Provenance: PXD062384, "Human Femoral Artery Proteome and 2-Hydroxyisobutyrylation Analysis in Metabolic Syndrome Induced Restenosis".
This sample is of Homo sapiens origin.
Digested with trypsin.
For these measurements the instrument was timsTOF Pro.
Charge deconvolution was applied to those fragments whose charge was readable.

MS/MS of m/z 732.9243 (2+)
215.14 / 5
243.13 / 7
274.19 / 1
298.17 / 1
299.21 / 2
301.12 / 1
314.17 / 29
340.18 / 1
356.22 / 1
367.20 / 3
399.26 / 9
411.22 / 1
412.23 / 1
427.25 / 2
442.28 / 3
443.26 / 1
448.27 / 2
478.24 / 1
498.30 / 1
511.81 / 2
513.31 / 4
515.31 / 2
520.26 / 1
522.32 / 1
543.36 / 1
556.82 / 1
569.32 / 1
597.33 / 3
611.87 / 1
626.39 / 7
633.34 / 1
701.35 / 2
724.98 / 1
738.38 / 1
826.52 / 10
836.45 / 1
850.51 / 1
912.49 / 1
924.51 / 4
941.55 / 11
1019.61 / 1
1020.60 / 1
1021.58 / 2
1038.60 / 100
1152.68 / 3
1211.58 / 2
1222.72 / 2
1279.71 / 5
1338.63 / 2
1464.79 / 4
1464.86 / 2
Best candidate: LEALPN[Deamidated]SLLAPLGR
Reliability: 99%
Formula: C66H113N17O20
Calculated monoisotopic mass: 1463.8348 Da
Share of listed intensity explained: 73%
Cleavages seen: 8 of 13
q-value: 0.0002
Annotation: a2 = 215.14, b2 = 243.13, b3 = 314.17, b4 = 427.25, y4 = 442.28, y5 = 513.31, y12 2+ = 611.87, y6 = 626.39, y8 = 826.52, y9-NH3 = 924.51, y9 = 941.55, y10-H2O = 1020.60, y10-NH3 = 1021.58, y10 = 1038.60, y12 = 1222.72